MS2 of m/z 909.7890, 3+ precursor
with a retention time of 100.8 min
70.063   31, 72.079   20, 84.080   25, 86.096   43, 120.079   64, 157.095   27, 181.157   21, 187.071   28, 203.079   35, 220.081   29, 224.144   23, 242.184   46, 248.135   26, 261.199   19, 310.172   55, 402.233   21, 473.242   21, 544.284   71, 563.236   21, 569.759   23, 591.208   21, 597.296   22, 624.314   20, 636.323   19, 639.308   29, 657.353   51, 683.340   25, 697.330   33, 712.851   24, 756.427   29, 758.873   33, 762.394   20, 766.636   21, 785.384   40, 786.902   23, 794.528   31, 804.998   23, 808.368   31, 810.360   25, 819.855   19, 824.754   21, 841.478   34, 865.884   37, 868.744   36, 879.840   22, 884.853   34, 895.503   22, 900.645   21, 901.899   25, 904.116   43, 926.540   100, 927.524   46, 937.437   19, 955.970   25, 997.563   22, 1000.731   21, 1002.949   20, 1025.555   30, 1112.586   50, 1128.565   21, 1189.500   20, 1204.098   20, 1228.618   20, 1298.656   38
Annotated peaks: 310.172 is y2 +YK | 473.242 is y3 +Y | 544.284 is y4 +A | 657.353 is y5 +L | 756.427 is y6 +V | 926.540 is y8 +GL | 997.563 is y9 +A | 1112.586 is y10 +D | 758.873 is y14^2+ | 242.184 is b2 +LK | 1025.555 is b8 | 1298.656 is b11 +GES | 808.368 is b14^2+ +MAD | 865.884 is b15^2+ +D | 762.394 is b6-NH3 | 597.296 is b10-H2O^2+ | 904.116 is prec-NH3^3+ | 157.095 is int(VG) | 187.071 is int(GE) | 72.079 is imm. V | 84.080 is imm. K-NH3 | 86.096 is imm. L/I | 120.079 is imm. F
Likeliest peptide: LKDFQFFVGESMADDAGLVLAYYK - 0.99
Mods: none; Molecular formula: C128H187N27O37S; Share of listed intensity explained: 47%; Source protein: Translationally-controlled tumor protein homolog (L484_023512, W9RVE9); Protein positions: 125-148; Measured neutral mass: 2726.345 Da

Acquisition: Source species: Morus alba. The sample: material: suspension culture cells; extract: total protein, phenol extraction, tryptic digest. The proteins had been digested by trypsin. Note that the data were acquired on 6550 iFunnel Q-TOF LC/MS with CID fragmentation.